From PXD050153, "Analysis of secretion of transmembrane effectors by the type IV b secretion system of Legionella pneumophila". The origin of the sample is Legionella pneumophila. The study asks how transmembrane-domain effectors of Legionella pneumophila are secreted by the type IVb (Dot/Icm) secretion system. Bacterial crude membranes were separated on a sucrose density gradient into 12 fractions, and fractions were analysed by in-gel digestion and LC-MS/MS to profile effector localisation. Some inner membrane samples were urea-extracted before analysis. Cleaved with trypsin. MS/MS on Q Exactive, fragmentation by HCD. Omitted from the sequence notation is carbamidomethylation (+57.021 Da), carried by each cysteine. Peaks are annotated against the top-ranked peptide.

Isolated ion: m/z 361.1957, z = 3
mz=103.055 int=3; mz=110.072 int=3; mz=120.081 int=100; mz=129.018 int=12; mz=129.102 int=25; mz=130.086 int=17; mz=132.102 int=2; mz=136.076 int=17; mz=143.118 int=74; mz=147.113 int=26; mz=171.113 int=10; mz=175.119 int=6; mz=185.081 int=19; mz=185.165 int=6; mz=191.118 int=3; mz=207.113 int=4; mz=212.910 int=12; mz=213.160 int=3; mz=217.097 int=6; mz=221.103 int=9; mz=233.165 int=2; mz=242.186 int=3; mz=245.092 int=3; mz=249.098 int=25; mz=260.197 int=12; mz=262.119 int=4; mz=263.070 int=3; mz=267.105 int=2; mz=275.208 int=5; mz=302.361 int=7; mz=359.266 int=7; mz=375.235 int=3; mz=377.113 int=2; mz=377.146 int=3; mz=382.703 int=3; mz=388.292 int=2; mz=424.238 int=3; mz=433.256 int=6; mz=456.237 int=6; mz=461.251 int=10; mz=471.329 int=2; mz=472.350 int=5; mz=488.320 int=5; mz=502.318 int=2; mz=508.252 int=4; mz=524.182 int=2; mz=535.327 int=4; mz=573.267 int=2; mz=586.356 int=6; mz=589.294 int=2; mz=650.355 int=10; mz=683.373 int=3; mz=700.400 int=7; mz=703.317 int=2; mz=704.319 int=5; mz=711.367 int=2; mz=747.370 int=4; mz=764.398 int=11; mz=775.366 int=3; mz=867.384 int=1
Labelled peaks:
y1	147.113
y2	275.208
y3	388.292
y4	535.327
y5	650.355
y6	764.398
y6²⁺	382.703
y7²⁺	456.237
b2	171.113
y1-H2O	129.102
y1-NH3	130.086
y4-CH4SO	471.329
y5-CH4SO	586.356
y6-CH4SO	700.400
y6-NH3	747.370
y7-CH4SO²⁺	424.238
a2	143.118
IK internal	242.186
FN internal	262.119
DM[+15.9949] internal	263.070
NDM[+15.9949] internal	377.113
FND internal	377.146
FNDM[+15.9949] internal	524.182
Imm-F	120.081
Sequence: GLFNDM[+15.9949]IKK
Conf.: 99%
Next best: none in contention
Theoretical neutral mass: 1080.5638 Da; Error: +1.4 ppm; Explained intensity: 60%; Bonds covered: 7 of 8; Protein match: Small ribosomal subunit protein uS2 (rpsB, Q5ZUS8); Protein positions: 124-132; Taxon: Legionella pneumophila; Neutral mass: 1080.565 Da; Stretches of unproven order: G1-L2